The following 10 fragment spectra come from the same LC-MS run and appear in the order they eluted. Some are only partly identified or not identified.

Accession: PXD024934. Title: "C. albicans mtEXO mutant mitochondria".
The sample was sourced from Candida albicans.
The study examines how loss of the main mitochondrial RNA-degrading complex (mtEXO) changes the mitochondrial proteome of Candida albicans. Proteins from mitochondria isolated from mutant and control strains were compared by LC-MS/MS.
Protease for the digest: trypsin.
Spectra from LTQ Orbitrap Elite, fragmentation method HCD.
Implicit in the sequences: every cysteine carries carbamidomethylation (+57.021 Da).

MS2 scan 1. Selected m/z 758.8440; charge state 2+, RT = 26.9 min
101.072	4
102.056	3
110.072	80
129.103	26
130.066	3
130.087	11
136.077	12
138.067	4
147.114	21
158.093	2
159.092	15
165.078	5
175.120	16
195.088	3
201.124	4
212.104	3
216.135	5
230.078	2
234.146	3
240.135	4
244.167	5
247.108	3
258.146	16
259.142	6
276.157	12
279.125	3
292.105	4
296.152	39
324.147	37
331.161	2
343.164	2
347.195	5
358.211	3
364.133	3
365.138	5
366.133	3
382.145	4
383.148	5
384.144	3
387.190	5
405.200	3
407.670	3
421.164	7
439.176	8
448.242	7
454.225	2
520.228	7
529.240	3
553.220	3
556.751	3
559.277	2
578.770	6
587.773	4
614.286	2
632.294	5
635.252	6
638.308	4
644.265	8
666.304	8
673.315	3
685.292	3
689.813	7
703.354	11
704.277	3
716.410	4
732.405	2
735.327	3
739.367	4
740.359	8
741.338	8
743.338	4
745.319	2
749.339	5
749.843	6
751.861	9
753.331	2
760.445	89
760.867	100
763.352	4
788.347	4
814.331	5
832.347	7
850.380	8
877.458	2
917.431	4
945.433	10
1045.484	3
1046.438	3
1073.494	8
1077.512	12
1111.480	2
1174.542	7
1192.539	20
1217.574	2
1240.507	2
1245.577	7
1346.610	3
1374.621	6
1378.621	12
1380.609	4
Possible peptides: {"HWDGGISKDDEEK with an M+1 precursor": 0.99}
Matched intensity: 47% | Bond coverage: 11 of 12 | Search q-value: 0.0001 | Organism: Candida albicans
Ions assigned:
  102.06 imm. E
  110.07 imm. H
  129.10 y1-H2O
  130.09 y1-NH3
  147.11 y1
  159.09 imm. W
  201.12 internal IS
  216.14 internal SK
  230.08 internal DGG
  258.15 y2-H2O
  276.16 y2
  296.15 a2
  324.15 b2
  331.16 internal SKD
  343.16 internal DGGI
  387.19 y3-H2O
  405.20 y3
  421.16 b3-H2O
  439.18 b3
  520.23 y4
  553.22 b5
  587.77 y11-H2O^2
  635.25 y5
  638.31 a6
  666.30 b6
  685.29 b12^2
  689.81 y12^2
  735.33 b7-H2O
  749.34 parent-H2O^2
  749.84 parent-H2O^2 13C
  753.33 b7
  763.35 y6
  850.38 y7
  1077.51 y10
  1111.48 b10
  1192.54 y11
  1378.62 y12

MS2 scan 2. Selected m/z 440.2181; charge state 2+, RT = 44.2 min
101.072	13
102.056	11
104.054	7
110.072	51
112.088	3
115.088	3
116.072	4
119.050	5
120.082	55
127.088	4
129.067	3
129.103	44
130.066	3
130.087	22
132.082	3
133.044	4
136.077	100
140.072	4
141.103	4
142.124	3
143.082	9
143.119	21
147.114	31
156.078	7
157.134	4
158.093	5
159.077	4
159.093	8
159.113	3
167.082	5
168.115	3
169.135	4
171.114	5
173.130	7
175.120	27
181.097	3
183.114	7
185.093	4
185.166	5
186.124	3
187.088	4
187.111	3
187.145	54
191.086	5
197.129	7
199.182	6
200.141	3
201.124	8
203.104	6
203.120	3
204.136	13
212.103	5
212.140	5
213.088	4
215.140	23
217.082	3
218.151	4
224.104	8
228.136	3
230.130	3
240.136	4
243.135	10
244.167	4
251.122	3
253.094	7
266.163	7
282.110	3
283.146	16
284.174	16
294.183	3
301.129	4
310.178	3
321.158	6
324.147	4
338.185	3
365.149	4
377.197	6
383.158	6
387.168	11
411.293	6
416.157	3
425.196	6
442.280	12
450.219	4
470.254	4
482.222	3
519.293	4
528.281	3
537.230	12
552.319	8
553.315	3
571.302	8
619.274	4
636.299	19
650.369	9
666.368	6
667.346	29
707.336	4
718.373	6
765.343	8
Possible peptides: {"LEVCMAR with an M+1 precursor": 0.75, "another sequence or form": 0.25}
Ions assigned:
  102.06 imm. E
  104.05 imm. M
  112.09 imm. R-NH3
  133.04 imm. C(cam)
  158.09 y1-NH3
  175.12 y1
  215.14 a2
  243.14 b2
  377.20 y3
  537.23 y4
  619.27 y5-NH3
  636.30 y5
  765.34 y6

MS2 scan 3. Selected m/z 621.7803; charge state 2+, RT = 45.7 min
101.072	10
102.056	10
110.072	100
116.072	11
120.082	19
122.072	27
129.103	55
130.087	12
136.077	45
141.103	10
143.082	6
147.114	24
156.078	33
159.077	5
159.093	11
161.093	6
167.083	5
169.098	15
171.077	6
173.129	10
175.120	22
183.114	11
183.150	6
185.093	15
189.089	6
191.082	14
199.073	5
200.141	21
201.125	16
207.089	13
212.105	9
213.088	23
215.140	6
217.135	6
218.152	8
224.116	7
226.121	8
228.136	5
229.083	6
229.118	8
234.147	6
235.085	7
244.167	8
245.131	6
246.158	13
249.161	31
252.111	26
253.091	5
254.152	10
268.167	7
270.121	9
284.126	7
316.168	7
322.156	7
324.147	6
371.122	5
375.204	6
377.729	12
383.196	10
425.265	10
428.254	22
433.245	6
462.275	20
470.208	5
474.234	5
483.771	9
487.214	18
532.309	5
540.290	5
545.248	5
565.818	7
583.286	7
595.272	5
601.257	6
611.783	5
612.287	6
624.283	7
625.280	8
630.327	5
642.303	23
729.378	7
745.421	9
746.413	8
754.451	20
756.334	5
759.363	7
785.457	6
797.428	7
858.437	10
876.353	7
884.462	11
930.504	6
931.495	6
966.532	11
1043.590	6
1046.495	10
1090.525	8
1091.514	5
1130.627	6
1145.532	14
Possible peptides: {"YWHNPGAFNH": 0.65, "another sequence or form": 0.35}
Ions assigned:
  110.07 imm. H
  120.08 imm. F
  136.08 imm. Y
  156.08 y1
  159.09 imm. W
  226.12 internal PGA
  252.11 y2-H2O
  253.09 y2-NH3
  270.12 y2
  322.16 a2
  487.21 b3
  545.25 y5
  601.26 b4
  625.28 y6-NH3
  642.30 y6

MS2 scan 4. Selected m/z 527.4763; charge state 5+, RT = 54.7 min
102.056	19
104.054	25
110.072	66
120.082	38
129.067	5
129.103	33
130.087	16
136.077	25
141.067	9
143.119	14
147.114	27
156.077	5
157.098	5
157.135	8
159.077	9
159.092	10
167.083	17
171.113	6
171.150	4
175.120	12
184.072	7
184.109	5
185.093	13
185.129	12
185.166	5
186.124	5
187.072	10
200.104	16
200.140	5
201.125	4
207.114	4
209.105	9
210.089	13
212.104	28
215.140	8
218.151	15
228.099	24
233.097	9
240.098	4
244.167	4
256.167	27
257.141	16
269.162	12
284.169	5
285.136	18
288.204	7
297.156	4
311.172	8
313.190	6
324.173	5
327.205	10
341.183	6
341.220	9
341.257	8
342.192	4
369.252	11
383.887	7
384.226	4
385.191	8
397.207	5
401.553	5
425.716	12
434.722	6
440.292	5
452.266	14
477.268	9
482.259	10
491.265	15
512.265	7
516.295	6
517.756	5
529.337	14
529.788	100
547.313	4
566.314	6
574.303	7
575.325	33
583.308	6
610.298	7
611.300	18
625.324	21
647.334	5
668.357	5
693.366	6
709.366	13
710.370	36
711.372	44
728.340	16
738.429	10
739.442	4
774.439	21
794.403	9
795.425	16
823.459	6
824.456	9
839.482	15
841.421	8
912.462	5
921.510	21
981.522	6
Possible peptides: {"HAKPFEGTLPSMGEPNVTGTKPAHK with an M+2 precursor": 0.99}
Matched intensity: 39% | Bond coverage: 12 of 24 | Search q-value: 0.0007 | Organism: Candida albicans
Ions assigned:
  102.06 imm. E
  104.05 imm. M
  110.07 imm. H
  120.08 imm. F
  129.10 y1-H2O
  130.09 y1-NH3
  147.11 y1
  209.11 b2
  284.17 y2
  311.17 internal PNV
  327.21 internal TKP
  383.89 y11^3
  384.23 internal GTKP
  425.72 b8-H2O^2
  434.72 b8^2
  452.27 y4
  482.26 b9-H2O^2
  491.27 b9^2
  566.31 y11-H2O^2
  574.30 b11-H2O^2
  575.33 y11^2
  583.31 b11^2
  668.36 y13^2
  710.37 b6
  711.37 b6 13C
  738.43 y7
  839.48 y8
  921.51 y9-NH3
  981.52 b9

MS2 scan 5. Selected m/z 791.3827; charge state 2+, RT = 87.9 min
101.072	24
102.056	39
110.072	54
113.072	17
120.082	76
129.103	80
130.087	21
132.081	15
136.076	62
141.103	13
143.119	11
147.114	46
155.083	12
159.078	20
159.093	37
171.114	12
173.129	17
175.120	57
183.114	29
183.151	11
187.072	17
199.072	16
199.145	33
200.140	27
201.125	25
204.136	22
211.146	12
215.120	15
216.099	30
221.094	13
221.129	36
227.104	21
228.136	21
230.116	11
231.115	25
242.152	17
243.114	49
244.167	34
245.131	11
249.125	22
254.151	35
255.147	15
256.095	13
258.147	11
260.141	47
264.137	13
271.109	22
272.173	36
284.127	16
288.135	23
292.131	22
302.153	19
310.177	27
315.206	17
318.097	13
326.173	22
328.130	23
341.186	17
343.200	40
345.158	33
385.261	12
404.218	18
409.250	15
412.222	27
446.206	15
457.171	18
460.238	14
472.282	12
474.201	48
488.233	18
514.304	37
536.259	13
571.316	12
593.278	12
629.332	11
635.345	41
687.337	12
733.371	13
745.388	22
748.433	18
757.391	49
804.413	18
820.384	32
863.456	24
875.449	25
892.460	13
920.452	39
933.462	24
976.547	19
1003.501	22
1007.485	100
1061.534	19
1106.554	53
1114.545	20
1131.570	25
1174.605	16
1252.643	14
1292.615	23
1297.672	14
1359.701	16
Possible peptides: {"ASDDSEIDLPEVYK with an M+1 precursor": 0.90}
Matched intensity: 17% | Bond coverage: 8 of 13 | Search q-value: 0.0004 | Organism: Candida albicans
Ions assigned:
  102.06 imm. E
  129.10 y1-H2O
  130.09 y1-NH3
  136.08 imm. Y
  147.11 y1
  159.08 b2
  256.10 b3-H2O
  310.18 y2
  409.25 y3
  635.35 y5
  748.43 y6
  863.46 y7
  976.55 y8
  1174.61 y10-H2O

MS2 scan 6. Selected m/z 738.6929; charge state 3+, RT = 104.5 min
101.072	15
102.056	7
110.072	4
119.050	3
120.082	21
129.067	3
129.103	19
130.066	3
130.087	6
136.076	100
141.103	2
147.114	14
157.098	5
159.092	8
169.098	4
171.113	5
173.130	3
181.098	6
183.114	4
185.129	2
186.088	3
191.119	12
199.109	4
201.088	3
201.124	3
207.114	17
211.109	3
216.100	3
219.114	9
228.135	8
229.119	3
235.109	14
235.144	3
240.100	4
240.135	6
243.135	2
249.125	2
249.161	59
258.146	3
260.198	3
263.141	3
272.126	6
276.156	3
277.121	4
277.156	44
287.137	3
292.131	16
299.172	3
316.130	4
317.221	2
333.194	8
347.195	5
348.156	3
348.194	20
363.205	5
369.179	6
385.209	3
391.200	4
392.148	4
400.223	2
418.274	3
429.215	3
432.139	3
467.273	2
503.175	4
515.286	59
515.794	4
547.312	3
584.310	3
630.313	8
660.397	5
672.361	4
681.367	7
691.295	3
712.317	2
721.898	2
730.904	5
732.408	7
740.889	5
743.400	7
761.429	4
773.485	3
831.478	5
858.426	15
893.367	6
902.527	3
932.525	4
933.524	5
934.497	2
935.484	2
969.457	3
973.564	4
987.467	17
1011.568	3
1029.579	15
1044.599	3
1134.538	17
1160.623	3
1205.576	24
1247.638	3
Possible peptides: {"AYGVANDSDYQPTVTNALWK with an M+1 precursor": 0.98}
Matched intensity: 35% | Bond coverage: 10 of 19 | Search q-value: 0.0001 | Organism: Candida albicans
Ions assigned:
  101.07 imm. Q
  129.10 y1-H2O
  130.09 y1-NH3
  136.08 imm. Y
  147.11 y1
  159.09 imm. W
  207.11 a2
  228.14 internal GVA
  235.11 b2
  287.14 internal TNA
  292.13 b3
  299.17 internal NAL
  333.19 y2
  363.21 a4
  391.20 b4
  400.22 internal TNAL
  432.14 internal NDSD
  584.31 internal PTVTNA
  732.41 y6
  831.48 y7
  893.37 b9
  932.53 y8
  933.52 y8 13C
  1011.57 y9-H2O
  1029.58 y9

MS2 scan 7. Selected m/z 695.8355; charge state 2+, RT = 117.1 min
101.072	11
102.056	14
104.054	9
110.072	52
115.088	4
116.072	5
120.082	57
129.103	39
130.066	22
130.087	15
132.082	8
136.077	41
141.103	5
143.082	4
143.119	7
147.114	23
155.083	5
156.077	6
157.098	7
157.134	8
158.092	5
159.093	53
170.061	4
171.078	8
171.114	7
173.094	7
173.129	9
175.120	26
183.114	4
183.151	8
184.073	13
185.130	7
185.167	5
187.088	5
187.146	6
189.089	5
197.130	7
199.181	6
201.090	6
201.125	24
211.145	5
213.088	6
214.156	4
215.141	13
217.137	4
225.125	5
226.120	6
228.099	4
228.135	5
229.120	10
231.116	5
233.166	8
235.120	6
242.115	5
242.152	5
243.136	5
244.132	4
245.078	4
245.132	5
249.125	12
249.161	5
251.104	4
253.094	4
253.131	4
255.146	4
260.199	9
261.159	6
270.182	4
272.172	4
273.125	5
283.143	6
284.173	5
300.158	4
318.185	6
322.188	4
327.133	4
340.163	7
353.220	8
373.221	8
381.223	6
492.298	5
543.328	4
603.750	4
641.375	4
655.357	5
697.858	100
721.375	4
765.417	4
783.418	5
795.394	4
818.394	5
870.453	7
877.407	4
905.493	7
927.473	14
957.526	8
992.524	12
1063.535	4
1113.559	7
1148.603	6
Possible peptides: {"EFWGSQYAVFR with an M+1 precursor": 0.95}
Matched intensity: 27% | Bond coverage: 8 of 10 | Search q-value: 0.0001 | Organism: Candida albicans
Ions assigned:
  101.07 imm. Q
  102.06 a1
  120.08 imm. F
  136.08 imm. Y
  158.09 y1-NH3
  159.09 imm. W
  175.12 y1
  249.13 a2
  318.19 internal AVF
  322.19 y2
  492.30 y4
  655.36 y5
  783.42 y6
  870.45 y7
  927.47 y8
  1113.56 y9

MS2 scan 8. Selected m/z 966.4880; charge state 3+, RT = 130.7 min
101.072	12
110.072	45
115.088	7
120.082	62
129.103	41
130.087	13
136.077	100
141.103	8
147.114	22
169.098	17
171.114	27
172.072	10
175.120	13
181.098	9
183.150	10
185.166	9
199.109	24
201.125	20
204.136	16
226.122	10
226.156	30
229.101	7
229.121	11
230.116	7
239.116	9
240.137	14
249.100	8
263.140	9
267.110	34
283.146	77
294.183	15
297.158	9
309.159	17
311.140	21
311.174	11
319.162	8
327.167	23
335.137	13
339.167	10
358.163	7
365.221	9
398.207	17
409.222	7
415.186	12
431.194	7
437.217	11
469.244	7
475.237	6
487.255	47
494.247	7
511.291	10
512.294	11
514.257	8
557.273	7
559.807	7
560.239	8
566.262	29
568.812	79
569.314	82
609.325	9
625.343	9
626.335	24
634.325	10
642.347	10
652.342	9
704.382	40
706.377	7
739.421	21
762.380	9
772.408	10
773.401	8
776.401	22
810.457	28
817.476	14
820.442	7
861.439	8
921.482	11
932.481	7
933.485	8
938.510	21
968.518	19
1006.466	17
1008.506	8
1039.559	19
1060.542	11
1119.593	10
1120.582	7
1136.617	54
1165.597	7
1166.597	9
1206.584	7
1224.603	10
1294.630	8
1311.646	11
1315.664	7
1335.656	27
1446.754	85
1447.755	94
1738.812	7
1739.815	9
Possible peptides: {"HEGLEPLPGFEEPKPMVFVGAFPADGK with an M+2 precursor": 0.99}
Matched intensity: 35% | Bond coverage: 13 of 26 | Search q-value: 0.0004 | Organism: Candida albicans
Ions assigned:
  110.07 imm. H
  120.08 imm. F
  129.10 y1-H2O
  130.09 y1-NH3
  147.11 y1
  204.14 y2
  239.12 a2
  249.10 b2-H2O
  267.11 b2
  319.16 y3
  365.22 internal PLPG
  409.22 a4
  431.19 internal PGFE
  437.22 b4
  469.24 y5-H2O
  475.24 internal PMVF
  487.26 y5
  560.24 internal PGFEE
  566.26 b5
  634.33 y6
  762.38 y8
  772.41 y15-NH3^2
  776.40 b7
  861.44 y9
  1008.51 y10
  1060.54 y20^2
  1165.60 y22^2
  1206.58 b11
  1446.75 y14-NH3
  1447.76 y14-NH3 13C

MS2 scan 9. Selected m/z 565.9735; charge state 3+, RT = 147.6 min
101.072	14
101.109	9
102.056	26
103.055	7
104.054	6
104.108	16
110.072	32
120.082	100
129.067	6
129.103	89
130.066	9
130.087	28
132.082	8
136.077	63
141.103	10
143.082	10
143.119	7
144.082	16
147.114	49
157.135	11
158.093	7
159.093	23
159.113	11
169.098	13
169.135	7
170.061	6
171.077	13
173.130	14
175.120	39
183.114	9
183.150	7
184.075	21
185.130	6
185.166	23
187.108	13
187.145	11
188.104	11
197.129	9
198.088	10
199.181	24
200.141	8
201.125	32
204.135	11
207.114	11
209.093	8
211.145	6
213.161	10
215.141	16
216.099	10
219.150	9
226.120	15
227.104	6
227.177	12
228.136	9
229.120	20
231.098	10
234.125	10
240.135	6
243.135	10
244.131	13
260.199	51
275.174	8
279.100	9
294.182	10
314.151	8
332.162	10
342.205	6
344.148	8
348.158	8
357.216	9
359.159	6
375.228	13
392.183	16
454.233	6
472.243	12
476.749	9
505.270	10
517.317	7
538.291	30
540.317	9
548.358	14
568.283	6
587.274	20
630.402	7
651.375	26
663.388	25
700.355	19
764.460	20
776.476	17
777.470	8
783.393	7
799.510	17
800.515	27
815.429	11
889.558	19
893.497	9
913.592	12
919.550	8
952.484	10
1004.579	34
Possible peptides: {"DKDLDLTELIYDLK with an M+2 precursor": 0.99}
Matched intensity: 37% | Bond coverage: 12 of 13 | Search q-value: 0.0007 | Organism: Candida albicans
Ions assigned:
  101.11 imm. K
  102.06 imm. E
  129.10 y1-H2O
  130.09 y1-NH3
  136.08 imm. Y
  147.11 y1
  171.08 b3-H2O^2
  226.12 b2-H2O
  227.10 b2-NH3
  244.13 b2
  260.20 y2
  342.21 internal LDL
  344.15 internal DLD
  357.22 y3-H2O
  359.16 b3
  375.23 y3
  392.18 internal IYD
  454.23 b4-H2O
  472.24 b4
  505.27 internal LIYD
  538.29 y4
  587.27 b5
  651.38 y5
  700.36 b6
  764.46 y6
  783.39 b7-H2O
  893.50 y7

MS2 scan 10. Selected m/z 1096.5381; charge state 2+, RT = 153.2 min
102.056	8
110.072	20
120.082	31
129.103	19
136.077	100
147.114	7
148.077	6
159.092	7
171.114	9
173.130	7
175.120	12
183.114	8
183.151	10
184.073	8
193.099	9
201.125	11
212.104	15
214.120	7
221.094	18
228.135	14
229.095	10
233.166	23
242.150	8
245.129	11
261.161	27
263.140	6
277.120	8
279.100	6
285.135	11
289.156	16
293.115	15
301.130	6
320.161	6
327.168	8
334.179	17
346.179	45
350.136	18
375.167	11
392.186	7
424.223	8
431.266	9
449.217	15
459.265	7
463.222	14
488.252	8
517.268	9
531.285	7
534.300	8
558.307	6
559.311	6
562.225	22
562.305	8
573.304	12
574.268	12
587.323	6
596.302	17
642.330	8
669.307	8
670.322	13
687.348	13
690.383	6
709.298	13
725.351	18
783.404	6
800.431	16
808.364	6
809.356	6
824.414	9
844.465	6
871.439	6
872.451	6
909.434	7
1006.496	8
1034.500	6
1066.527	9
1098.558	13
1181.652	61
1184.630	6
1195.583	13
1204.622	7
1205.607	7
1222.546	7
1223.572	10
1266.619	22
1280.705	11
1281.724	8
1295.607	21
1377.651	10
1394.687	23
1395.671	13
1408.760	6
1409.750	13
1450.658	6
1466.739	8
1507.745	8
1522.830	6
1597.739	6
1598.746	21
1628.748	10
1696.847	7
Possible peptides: {"LGYEVYGLPNYLVFHYNE with an M+2 precursor": 0.95}
Matched intensity: 27% | Bond coverage: 9 of 17 | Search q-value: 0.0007 | Organism: Candida albicans
Ions assigned:
  102.06 imm. E
  110.07 imm. H
  120.08 imm. F
  136.08 imm. Y
  171.11 b2
  320.16 internal VYG
  334.18 b3
  350.14 internal GYE
  375.17 internal PNY
  463.22 b4
  488.25 internal LPNY
  562.23 y4
  587.32 internal PNYLV
  709.30 y5
  725.35 b6
  808.36 y6
  1295.61 y10
  1628.75 y13